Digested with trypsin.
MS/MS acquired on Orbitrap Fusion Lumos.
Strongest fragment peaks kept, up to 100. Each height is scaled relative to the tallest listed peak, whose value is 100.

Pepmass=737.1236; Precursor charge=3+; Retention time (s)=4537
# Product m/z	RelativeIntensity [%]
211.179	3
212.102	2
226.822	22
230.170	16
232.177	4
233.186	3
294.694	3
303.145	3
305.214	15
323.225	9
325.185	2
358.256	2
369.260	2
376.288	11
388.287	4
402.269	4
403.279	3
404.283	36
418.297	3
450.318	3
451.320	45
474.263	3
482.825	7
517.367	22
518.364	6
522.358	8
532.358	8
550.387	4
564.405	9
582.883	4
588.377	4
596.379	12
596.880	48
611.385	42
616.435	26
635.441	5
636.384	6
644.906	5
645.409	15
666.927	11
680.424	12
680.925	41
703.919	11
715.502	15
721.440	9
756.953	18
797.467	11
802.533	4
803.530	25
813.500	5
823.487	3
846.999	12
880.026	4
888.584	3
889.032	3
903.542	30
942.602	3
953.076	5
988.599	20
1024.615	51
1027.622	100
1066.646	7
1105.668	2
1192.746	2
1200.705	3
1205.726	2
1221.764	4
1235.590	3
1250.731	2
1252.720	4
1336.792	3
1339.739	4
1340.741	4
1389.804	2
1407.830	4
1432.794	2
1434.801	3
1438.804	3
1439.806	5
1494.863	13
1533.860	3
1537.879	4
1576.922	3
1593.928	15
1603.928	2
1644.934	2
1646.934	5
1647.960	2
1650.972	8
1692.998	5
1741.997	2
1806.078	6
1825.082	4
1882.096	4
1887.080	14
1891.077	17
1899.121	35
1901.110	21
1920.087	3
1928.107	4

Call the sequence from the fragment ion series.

The precursor at m/z 737.1236, charge 3+, has a neutral mass of 2208.349 Da.

Starting from water plus a proton (19.018), the y series reads from the C-terminus:
y1 451.320: +432.302 = K(+304.21)
y2 564.405: +113.085 = L/I
y3 635.441: +71.036 = A
y5 803.530: +168.089 = a gap that fits A + P (order open)
y 1221.764: +418.234 = a gap (residues unknown)
y 1336.792: +115.028 = D
y 1407.830: +71.038 = A
y 1494.863: +87.033 = S
y 1593.928: +99.065 = V
y 1692.998: +99.070 = V
y 1806.078: +113.080 = L/I
Taking the last y ion from MH+ leaves 403.28 = V with the terminal +304.21

b ladder as read from the N-terminus, with a proton (1.007) as the base:
b1 404.283: +403.276 = V with the terminal +304.21
b2 517.367: +113.084 = L/I
b3 616.435: +99.068 = V
b4 715.502: +99.067 = V
b5 802.533: +87.031 = S
b 988.599: +186.066 = a gap that fits W, or A + D, or E + G (order open)
b 1250.731: +262.132 = a gap that fits V + Y (order open)

Between the cleavages of b 1250.731 and y 803.530, by the precursor mass: 156.10 = R

Result: (tmtpro)-VLVVSAD<262.132>R<168.089>ALK(tmtpro), incomplete where a mass is shown. Leu and Ile weigh the same, so both are written L.

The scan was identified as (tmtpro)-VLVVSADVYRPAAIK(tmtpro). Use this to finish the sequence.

The gap of 262.132 is VY, calculated 262.132.
The gap of 168.089 is PA, calculated 168.090.
Its calculated mass is 2208.349 Da, and the precursor gives 2208.349.

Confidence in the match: 0.99
Assignments:
| m/z | ion |
|---|---|
| 305.214 | whole tag |
| 376.288 | a1 |
| 402.269 | y5^2 |
| 404.283 | b1 |
| 451.320 | y1 |
| 517.367 | b2 |
| 564.405 | y2 |
| 611.385 | y8^2 |
| 616.435 | b3 |
| 635.441 | y3 |
| 703.919 | b10^2 |
| 715.502 | b4 |
| 797.467 | y12^2 |
| 802.533 | b5 |
| 803.530 | y5 |
| 823.487 | b13^2 |
| 846.999 | y13^2 |
| 880.026 | b14^2 |
| 903.542 | y14^2 |
| 942.602 | y6-NH3 |
| 988.599 | b7 |
| 1105.668 | y7-NH3 |
| 1221.764 | y8 |
| 1250.731 | b9 |
| 1336.792 | y9 |
| 1389.804 | b10-NH3 |
| 1407.830 | y10 |
| 1494.863 | y11 |
| 1593.928 | y12 |
| 1692.998 | y13 |
| 1806.078 | y14 |